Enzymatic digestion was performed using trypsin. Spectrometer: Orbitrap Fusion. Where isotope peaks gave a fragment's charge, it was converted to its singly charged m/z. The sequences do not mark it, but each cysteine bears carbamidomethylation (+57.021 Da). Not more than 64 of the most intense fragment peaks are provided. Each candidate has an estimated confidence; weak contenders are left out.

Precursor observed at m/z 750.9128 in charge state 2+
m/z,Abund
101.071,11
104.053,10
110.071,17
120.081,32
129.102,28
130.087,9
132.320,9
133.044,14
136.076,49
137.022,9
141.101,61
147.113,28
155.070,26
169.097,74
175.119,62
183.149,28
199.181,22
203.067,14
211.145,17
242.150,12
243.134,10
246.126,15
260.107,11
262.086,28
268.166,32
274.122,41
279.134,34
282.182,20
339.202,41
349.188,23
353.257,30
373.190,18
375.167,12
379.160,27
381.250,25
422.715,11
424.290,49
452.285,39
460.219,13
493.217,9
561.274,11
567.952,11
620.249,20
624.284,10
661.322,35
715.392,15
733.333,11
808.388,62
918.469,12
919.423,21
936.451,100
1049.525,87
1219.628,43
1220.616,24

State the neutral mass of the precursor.
Take the m/z, subtract 1.00728, multiply what remains by 2, and you get 1499.811 Da.

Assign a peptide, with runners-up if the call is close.
APLGLIQFGSNLDR (confidence 99%)

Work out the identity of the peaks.
175.119: y1
661.322: y6
808.388: y7
936.451: y8
1049.525: y9
1219.628: y11
715.392: y13 2+
169.097: b2
282.182: b3
339.202: b4
452.285: b5
919.423: y8-NH3
460.219: y8-NH3 2+
141.101: a2
424.290: a5
183.149: internal PL-CO
211.145: internal PL
242.150: internal IQ
268.166: internal PLG
381.250: internal PLGL
101.071: imm Q
120.081: imm F

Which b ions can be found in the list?
b2, b3, b4 and b5.

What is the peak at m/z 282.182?
Ion b3 is the peak at m/z 282.182: the first 3 residues (APL), charge 1+.

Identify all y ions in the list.
y1, y6, y7, y8, y9, y11 and y13.